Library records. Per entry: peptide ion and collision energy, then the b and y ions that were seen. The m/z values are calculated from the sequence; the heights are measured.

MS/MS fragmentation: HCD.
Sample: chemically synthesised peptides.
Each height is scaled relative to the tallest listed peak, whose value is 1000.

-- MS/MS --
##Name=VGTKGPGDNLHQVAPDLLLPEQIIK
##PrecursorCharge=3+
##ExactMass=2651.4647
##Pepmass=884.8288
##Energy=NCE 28
m/z RA annotation
147.113 144 y1
443.261 123 b5
538.778 262 b11(2+)
602.807 675 b12(2+)
652.341 637 b13(2+)
687.860 1000 b14(2+)
727.435 552 y6
793.900 161 b16(2+)
840.519 231 y7
906.984 307 b18(2+)
963.526 329 b19(2+)
1076.548 168 b11
1134.123 222 y21(2+)
1278.767 652 y11
1349.804 240 y12

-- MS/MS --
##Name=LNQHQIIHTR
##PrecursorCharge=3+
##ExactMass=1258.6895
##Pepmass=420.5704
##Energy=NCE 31
m/z RA annotation
175.119 203 y1
207.116 174 y3(2+)
228.134 102 b2
263.658 58 y4(2+)
276.167 264 y2
311.159 63 b5(2+)
320.200 23 y5(2+)
384.230 21 y6(2+)
413.226 1000 y3
452.759 690 y7(2+)
493.252 64 b4
516.789 57 y8(2+)
526.310 709 y4
573.810 564 y9(2+)
621.310 228 b5
639.394 506 y5
734.394 158 b6
767.452 745 y6
904.511 261 y7

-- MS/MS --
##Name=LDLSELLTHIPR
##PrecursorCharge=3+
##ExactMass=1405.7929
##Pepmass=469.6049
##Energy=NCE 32
m/z RA annotation
175.119 152 y1
229.118 657 b2
261.661 129 y4(2+)
272.172 693 y2
342.202 35 b3
368.727 159 y6(2+)
385.256 296 y3
425.269 226 y7(2+)
489.790 176 y8(2+)
522.315 522 y4
533.306 641 y9(2+)
558.277 86 b5
589.848 384 y10(2+)
623.362 1000 y5
647.362 305 y11(2+)
671.361 31 b6
736.446 733 y6
849.531 406 y7
978.573 211 y8
1022.552 26 b9
1065.605 246 y9

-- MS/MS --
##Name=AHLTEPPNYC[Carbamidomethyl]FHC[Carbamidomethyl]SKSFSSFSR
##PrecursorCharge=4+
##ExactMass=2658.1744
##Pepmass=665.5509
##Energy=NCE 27
m/z RA annotation
175.119 8 y1
209.103 367 b2
322.187 186 b3
325.169 23 b6(2+)
373.695 8 b7(2+)
409.219 12 y3
423.235 33 b4
430.717 11 b8(2+)
443.872 20 y11(3+)
496.251 38 y4
512.248 14 b9(2+)
516.759 8 y9(2+)
546.238 15 y13(3+)
552.278 167 b5
583.283 78 y5
596.774 31 y10(2+)
600.592 31 y14(3+)
649.330 56 b6
665.798 1000 b11(2+)
670.958 27 y16(3+)
692.973 10 b17(3+)
703.309 623 y17(3+)
730.352 40 y6
738.838 70 y12(2+)
746.323 19 y18(3+)
780.005 33 y19(3+)
817.384 56 y7
817.700 70 y20(3+)
818.853 104 y13(2+)
860.426 46 b8
900.385 67 y14(2+)
921.906 17 b15(2+)
957.406 57 y15(2+)
1005.933 81 y16(2+)
1023.489 13 b9
1054.459 133 y17(2+)
1192.542 9 y10

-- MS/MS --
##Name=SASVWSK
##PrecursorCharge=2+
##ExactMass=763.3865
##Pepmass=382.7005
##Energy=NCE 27
m/z RA annotation
147.113 129 y1
159.076 428 b2
234.145 272 y2
246.108 40 b3
420.224 480 y3
519.293 128 y4
606.325 1000 y5
677.362 119 y6

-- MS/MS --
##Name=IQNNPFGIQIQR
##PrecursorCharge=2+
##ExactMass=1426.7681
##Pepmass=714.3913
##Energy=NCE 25
m/z RA annotation
175.119 99 y1
242.150 499 b2
303.178 165 y2
356.193 140 b3
416.262 146 y3
470.236 312 b4
479.777 139 y8(2+)
536.799 31 y9(2+)
544.320 415 y4
567.289 23 b5
593.820 85 y10(2+)
657.404 116 y5
657.849 113 y11(2+)
771.378 29 b7
861.494 103 y7
884.462 80 b8
958.547 1000 y8
1012.521 30 b9
1072.590 195 y9
1125.605 23 b10
1186.633 510 y10
1253.664 20 b11
1314.691 3 y11

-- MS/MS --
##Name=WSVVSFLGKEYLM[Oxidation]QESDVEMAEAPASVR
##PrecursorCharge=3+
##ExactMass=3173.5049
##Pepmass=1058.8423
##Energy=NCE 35
m/z RA annotation
175.119 822 y1
274.119 399 b2
373.187 278 b3
529.309 1000 y5
600.346 999 y6
729.389 616 y7
800.426 549 y8
931.467 574 y9
1060.509 556 y10
1159.578 333 y11
1274.604 310 y12
1296.662 124 b11
1361.637 420 y13
1490.679 151 y14

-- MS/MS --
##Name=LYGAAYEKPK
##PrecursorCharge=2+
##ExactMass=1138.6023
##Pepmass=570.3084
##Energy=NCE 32
m/z RA annotation
147.113 11 y1
244.166 119 y2
277.155 210 b2
332.687 8 y5(2+)
334.176 187 b3
368.205 26 y6(2+)
372.261 118 y3
403.724 19 y7(2+)
405.213 30 b4
432.235 103 y8(2+)
476.250 18 b5
501.303 74 y4
513.766 210 y9(2+)
639.314 5 b6
664.366 174 y5
735.404 239 y6
768.356 7 b7
806.441 106 y7
863.462 1000 y8
896.451 2 b8
1026.526 181 y9

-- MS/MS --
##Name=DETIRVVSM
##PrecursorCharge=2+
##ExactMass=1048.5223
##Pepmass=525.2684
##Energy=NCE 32
m/z RA annotation
150.058 712 y1
237.090 834 y2
245.077 424 b2
308.158 74 b5(2+)
336.159 10 y3
346.124 97 b3
357.693 27 b6(2+)
591.328 286 y5
615.310 334 b5
704.412 353 y6
714.378 394 b6
805.460 1000 y7
813.446 582 b7
900.479 208 b8
934.503 10 y8

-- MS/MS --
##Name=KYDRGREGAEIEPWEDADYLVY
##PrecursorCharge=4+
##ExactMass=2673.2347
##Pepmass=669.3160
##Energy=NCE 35
m/z RA annotation
182.081 1000 y1
281.150 70 y2
282.150 17 b4(2+)
388.191 8 b10(3+)
468.900 16 b12(3+)
501.251 22 b13(3+)
563.278 20 b14(3+)
563.294 20 b4
581.784 43 b10(2+)
606.292 10 b15(3+)
638.326 37 b11(2+)
644.634 34 b16(3+)
668.313 9 b17(3+)
702.847 196 b12(2+)
706.656 21 b18(3+)
751.373 33 b13(2+)
761.010 5 b19(3+)
844.413 71 b14(2+)
908.934 30 b15(2+)
966.448 37 b16(2+)
1001.966 5 b17(2+)
1059.480 219 b18(2+)
1141.011 51 b19(2+)
1197.553 16 b20(2+)

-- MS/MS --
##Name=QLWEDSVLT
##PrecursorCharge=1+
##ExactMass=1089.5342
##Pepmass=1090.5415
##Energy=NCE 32
m/z RA annotation
233.150 89 y2
242.150 933 b2
428.229 1000 b3
557.272 441 b4
672.299 409 b5
759.331 460 b6
858.399 308 b7
971.483 148 b8

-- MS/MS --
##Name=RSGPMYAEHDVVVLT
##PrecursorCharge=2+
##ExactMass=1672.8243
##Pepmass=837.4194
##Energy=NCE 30
m/z RA annotation
120.066 7 y1
233.150 26 y2
515.232 64 b9(2+)
529.255 14 b5
572.746 969 b10(2+)
622.280 1000 b11(2+)
671.814 838 b12(2+)
692.318 23 b6
721.348 273 b13(2+)
763.356 27 b7
777.890 48 b14(2+)
892.398 65 b8
1029.457 16 b9
1144.484 27 b10
1243.552 15 b11
1342.621 15 b12
1441.689 13 b13

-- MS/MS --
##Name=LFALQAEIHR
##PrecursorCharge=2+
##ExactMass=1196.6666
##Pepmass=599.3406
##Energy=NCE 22
m/z RA annotation
175.119 250 y1
261.160 688 b2
312.178 282 y2
332.197 917 b3
377.204 45 y6(2+)
425.262 195 y3
433.746 253 y7(2+)
445.281 225 b4
469.264 1000 y8(2+)
542.799 622 y9(2+)
554.305 294 y4
573.340 158 b5
625.342 861 y5
644.377 81 b6
753.400 899 y6
773.419 77 b7
866.484 375 y7
886.503 46 b8
937.521 684 y8
1023.562 128 b9

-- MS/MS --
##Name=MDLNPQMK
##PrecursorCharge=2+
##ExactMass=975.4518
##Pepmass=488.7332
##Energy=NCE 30
m/z RA annotation
147.113 99 y1
247.075 520 b2
252.136 6 y4(2+)
278.153 132 y2
360.159 95 b3
406.212 36 y3
474.202 40 b4
503.265 1000 y4
617.308 337 y5
699.313 23 b6
730.392 446 y6
845.419 670 y7